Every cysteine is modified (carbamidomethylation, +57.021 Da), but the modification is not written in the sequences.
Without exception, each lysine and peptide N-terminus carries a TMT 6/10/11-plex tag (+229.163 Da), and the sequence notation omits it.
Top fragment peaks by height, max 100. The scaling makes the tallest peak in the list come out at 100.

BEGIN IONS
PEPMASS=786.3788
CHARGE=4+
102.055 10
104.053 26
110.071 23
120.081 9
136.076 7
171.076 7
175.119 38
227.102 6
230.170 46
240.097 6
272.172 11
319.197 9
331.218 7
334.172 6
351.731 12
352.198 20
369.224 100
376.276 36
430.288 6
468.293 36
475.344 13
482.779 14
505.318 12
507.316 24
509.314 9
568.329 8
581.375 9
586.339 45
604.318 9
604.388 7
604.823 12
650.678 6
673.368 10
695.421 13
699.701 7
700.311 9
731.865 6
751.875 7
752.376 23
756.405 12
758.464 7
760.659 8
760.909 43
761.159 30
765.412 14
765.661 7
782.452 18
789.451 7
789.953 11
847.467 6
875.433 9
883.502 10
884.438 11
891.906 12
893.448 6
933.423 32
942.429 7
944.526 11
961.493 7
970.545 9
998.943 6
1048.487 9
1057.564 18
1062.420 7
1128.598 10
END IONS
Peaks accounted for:
175.12 → y1
272.17 → y2
369.22 → y3
468.29 → y4
581.38 → y5
695.42 → y6
782.45 → y7
883.50 → y8
1057.56 → y10
1128.60 → y11
331.22 → b1
430.29 → b2
700.31 → b10(2+)
891.91 → b15(2+)
942.43 → b16(2+)
352.20 → y3-NH3
586.34 → b4-H3PO4
1048.49 → b8-H3PO4
893.45 → b16-H3PO4(2+)
933.42 → b16-H2O(2+)
998.94 → b17-H2O(2+)
104.05 → immonium M
230.17 → intact tag
Putative peptide: TVSS(+79.97)PPTS(+79.97)PRPGSAATMASSTSNIVPPR
Confidence: 65%
Close rivals: TVS(+79.97)SPPTS(+79.97)PRPGSAATMASSTSNIVPPR 15%; TVSS(+79.97)PPT(+79.97)SPRPGSAATMASSTSNIVPPR 10%
The site of the modification is ambiguous.

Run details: organism=Rattus norvegicus. Experimental condition: strain: INS-1E; material: cell lysate; medium: Krebs-Ringer bicarbonate HEPES buffer; extract: TiO2 phosphopeptide-enriched; multiplexed conditions: high glucose 16.7 mM and low glucose 2.5 mM at 5, 30 and 60 min. Cleavage enzyme: trypsin. The measurements were made on LTQ Orbitrap Elite.